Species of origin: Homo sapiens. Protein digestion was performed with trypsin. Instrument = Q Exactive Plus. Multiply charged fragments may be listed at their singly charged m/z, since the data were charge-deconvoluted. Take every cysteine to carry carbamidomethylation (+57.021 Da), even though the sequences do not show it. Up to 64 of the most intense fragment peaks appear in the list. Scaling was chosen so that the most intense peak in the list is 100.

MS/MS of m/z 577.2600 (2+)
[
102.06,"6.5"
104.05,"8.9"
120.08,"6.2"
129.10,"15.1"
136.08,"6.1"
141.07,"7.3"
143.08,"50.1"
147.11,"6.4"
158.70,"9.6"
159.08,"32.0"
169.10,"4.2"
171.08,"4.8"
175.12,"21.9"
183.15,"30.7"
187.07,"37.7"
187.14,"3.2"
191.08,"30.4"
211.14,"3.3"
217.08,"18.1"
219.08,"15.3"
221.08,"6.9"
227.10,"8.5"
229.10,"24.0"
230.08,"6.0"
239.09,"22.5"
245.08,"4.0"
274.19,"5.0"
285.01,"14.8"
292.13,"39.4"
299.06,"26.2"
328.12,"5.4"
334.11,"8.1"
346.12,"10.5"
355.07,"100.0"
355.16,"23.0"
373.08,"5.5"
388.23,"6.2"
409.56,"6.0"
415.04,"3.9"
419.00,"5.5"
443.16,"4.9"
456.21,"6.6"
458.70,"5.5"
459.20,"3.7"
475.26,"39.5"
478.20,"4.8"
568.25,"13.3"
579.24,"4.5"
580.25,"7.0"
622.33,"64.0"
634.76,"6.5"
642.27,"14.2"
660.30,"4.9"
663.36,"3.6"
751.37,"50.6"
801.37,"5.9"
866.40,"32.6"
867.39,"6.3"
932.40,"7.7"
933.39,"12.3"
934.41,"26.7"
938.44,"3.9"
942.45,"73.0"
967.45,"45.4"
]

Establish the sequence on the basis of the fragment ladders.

Neutral precursor mass: 1152.505 Da, from m/z 577.2600 at charge 2+.

The y series is read from the C-terminus and starts from water plus a proton (19.018):
y1 175.12: +156.10 = R
y2 274.19: +99.07 = V
y3 388.23: +114.04 = N
y4 475.26: +87.03 = S
y5 622.33: +147.07 = F
y6 751.37: +129.04 = E
y7 866.40: +115.03 = D
y8 967.45: +101.05 = T
Step from the final y ion to the whole peptide (MH+): 186.06 = possibly W, or A + D, or E + G (order not shown)

Partial sequence: [186.06 Da]TDEFSNVR.

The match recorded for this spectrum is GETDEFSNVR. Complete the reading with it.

The gap of 186.06 is GE, calculated 186.064.
Its calculated mass is 1152.505 Da, and the precursor gives 1152.505.

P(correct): 99%
What each peak is:
- 175.12: y(1) +R
- 274.19: y(2) +V
- 388.23: y(3) +N
- 475.26: y(4) +S
- 622.33: y(5) +F
- 751.37: y(6) +E
- 866.40: y(7) +D
- 967.45: y(8) +T
- 187.07: b(2) +GE
- 159.08: a(2)
- 568.25: precursor-H2O++
- 328.12: internal-ETD-H2O
- 346.12: internal-ETD
- 102.06: imm(E)
- 120.08: imm(F)